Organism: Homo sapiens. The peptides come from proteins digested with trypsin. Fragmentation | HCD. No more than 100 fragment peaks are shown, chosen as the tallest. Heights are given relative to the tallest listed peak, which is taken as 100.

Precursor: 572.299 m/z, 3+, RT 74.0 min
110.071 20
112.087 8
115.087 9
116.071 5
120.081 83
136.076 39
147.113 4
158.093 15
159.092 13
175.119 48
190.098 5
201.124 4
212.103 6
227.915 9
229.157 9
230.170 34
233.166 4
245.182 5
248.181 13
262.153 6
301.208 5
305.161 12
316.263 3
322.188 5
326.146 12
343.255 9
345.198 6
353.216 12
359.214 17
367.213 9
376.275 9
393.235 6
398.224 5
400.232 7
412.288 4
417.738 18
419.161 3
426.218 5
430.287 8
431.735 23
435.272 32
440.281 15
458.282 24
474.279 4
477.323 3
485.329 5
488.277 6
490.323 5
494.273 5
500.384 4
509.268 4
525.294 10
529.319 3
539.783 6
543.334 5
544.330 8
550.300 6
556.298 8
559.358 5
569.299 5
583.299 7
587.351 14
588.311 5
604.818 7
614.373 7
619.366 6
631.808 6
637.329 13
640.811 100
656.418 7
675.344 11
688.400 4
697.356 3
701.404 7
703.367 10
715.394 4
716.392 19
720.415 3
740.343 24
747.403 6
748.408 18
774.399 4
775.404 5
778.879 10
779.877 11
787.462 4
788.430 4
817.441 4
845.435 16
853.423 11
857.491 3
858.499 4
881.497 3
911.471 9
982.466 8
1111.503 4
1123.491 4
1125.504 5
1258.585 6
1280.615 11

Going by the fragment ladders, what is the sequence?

A neutral mass of 1713.875 Da follows from the precursor at m/z 572.299 with charge 3+.

y ions in order from the C-terminus, measured from water plus a proton (19.018):
y1 175.119: +156.101 = R
y2 322.188: +147.069 = F
y3 435.272: +113.084 = L/I
y4 550.300: +115.028 = D
y5 637.329: +87.029 = S
y6 740.343: +103.014 = C
y7 853.423: +113.080 = L/I
y8 982.466: +129.043 = E
y9 1111.503: +129.037 = E
y10 1258.585: +147.082 = F
From the final y ion to the whole peptide (MH+): 456.30 = a mass that would fit A + R, or L/I + N, or Q + V, after taking off the terminal +229.16

From the N-terminus, the b series, with one proton (1.007) as its origin:
b1 301.208: +300.201 = A with the terminal +229.16
b 1280.615: +979.407 = unidentified residues
Last b -> MH+ - H2O (whole peptide): 416.26 = unidentified residues

Across the two ladders, b 301.208 to the complement of y 1258.585: 156.10 = R

The match is (tmt)-ARFEELCSDLFR (calculated mass 1713.871 Da). The mass differences alone cannot distinguish L from I.

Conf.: 0.99
Assigned peaks: [(175.119, "y1 +R"), (322.188, "y2 +F"), (435.272, "y3 +L"), (550.300, "y4 +D"), (637.329, "y5 +S"), (740.343, "y6 +C"), (853.423, "y7 +L"), (982.466, "y8 +E"), (1111.503, "y9 +E"), (1258.585, "y10 +F"), (301.208, "b1 +(tmt)-A"), (229.157, "b2^2+ +R"), (367.213, "b4^2+ +FE"), (431.735, "b5^2+ +E"), (488.277, "b6^2+ +L"), (539.783, "b7^2+ +C"), (583.299, "b8^2+ +S"), (1280.615, "b9 +D"), (640.811, "b9^2+"), (697.356, "b10^2+ +L"), (158.093, "y1-17"), (305.161, "y2-17"), (440.281, "b2-17"), (587.351, "b3-17"), (716.392, "b4-17"), (845.435, "b5-17"), (631.808, "b9-18^2+"), (419.161, "int LCSD"), (112.087, "imm(R-17)"), (120.081, "imm(F)"), (230.170, "intact tag")]